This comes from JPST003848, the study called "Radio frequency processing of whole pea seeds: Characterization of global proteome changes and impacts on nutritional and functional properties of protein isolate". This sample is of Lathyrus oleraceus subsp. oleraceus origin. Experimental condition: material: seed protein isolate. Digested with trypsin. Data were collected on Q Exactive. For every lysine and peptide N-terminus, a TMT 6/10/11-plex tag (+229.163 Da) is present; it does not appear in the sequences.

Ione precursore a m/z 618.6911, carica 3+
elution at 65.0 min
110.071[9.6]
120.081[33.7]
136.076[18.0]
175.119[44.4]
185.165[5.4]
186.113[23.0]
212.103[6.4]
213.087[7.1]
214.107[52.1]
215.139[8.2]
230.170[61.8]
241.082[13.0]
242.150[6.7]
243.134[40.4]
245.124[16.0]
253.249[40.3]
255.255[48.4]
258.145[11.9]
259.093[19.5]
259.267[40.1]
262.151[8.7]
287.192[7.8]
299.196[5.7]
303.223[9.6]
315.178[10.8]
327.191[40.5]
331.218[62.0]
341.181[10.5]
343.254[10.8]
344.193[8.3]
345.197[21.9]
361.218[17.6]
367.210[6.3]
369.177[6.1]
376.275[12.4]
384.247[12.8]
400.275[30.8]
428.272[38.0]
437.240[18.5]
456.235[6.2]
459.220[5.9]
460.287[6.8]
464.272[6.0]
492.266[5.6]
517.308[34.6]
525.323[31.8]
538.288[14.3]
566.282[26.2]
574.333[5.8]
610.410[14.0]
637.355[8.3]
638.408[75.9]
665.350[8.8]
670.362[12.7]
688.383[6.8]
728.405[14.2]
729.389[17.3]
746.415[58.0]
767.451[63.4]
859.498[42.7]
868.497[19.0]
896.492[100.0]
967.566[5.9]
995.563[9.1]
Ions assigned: y1 175.119, y2 262.151, y3 361.218, y4 460.287, y5 517.308, y7 746.415, y8 859.498, b1 331.218, b2 428.272, b3 525.323, b4 638.408, b5 767.451, b6 896.492, b7 995.563, y2-NH3 245.124, y3-NH3 344.193, y7-H2O 728.405, y7-NH3 729.389, a1 303.223, a2 400.275, a4 610.410, a6 868.497, a7 967.566, int. IE-CO 215.139, int. EE-H2O 241.082, int. IQ 242.150, int. IE 243.134, int. TGV 258.145, int. EE 259.093, int. PPIE 437.240, int. PPIEE 566.282, int. PPIEEV 665.350, intact tag 230.170
Proposed peptide: TPPIEEVIQTGVVSR, 99%
Mods: only the fixed ones
Elemental formula: C79[13C]4H141N20[15N]O26
Backbone bonds with an ion: 13 of 14
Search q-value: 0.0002